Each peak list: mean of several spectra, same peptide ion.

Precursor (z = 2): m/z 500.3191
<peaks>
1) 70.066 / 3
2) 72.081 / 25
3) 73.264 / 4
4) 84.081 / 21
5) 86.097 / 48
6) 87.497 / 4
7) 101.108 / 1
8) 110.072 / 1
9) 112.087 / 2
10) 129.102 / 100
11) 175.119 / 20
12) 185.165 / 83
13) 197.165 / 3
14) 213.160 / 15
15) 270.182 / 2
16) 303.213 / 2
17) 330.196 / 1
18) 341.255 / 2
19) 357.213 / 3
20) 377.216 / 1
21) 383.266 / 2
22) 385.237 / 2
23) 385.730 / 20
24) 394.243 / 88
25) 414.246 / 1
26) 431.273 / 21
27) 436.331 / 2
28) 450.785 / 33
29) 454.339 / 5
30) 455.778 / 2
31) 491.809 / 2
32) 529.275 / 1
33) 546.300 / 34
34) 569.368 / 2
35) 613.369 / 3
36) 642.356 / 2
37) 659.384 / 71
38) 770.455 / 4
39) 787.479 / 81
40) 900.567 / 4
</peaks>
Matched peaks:
72.081 → imm(V)
84.081 → imm(K-NH3)
86.097 → imm(L/I)
101.108 → imm(K)
112.087 → imm(R-NH3)
175.119 → y(1)
185.165 → a(2)
213.160 → b(2)
303.213 → y(2)
330.196 → y(5)++
341.255 → b(3)
357.213 → internal-KLD
385.237 → y(6)-H2O++
385.730 → y(6)-NH3++
394.243 → y(6)++
414.246 → y(3)-NH3
431.273 → y(3)
436.331 → b(4)-H2O
450.785 → y(7)++
454.339 → b(4)
491.809 → parent-NH3++
529.275 → y(4)-NH3
546.300 → y(4)
569.368 → b(5)
642.356 → y(5)-NH3
659.384 → y(5)
770.455 → y(6)-NH3
787.479 → y(6)
900.567 → y(7)
Match: VIKLDQKR (very high, 99%)
Theoretical neutral mass: 998.6237 Da | Residues the ladder does not order: none

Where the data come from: The material is from Escherichia coli. Fragmentation: HCD.